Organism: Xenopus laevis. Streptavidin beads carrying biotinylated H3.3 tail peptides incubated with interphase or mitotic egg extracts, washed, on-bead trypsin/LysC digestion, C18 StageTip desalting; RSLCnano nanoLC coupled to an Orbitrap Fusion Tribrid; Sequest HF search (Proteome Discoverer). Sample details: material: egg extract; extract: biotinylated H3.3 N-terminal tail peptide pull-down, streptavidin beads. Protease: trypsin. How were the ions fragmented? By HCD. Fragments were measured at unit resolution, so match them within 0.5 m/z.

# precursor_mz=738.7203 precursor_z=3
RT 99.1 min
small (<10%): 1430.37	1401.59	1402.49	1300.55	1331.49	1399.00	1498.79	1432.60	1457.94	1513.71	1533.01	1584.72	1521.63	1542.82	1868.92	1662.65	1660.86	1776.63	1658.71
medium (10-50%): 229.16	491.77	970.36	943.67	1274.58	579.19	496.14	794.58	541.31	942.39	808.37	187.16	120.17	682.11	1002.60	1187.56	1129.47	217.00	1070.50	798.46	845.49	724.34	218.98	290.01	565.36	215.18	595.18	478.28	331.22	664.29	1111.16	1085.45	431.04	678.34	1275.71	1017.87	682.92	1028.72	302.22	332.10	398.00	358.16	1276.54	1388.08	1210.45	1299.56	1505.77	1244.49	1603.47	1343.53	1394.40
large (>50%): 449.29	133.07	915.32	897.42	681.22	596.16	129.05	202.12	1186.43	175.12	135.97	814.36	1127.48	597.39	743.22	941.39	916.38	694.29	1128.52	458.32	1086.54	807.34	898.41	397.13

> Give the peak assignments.
y3 = 331.22 | y4 = 478.28 | y5 = 579.19 | y6 = 694.29 | y7 = 807.34 | y8 = 970.36 | y9 = 1085.45 | y10 = 1186.43 | y11 = 1299.56 | b5 = 596.16 | b6 = 743.22 | b7 = 814.36 | b8 = 915.32 | b8++ = 458.32 | b10++ = 565.36 | b11 = 1244.49 | y1-H2O = 129.05 | immonium Y = 135.97 | b8 isotope = 916.38 | y10 isotope = 1187.56 | y11 isotope = 1300.55

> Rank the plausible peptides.
NRPVEFATITDYLDTFALK
Match confidence: confident, 99%
Competing matches: none in contention

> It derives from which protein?
Sorting nexin-30 (snx30.L, A0A1L8HXX7), residues 251 to 269.

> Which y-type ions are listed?
y3, y4, y5, y6, y7, y8, y9, y10 and y11.

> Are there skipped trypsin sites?
There are none.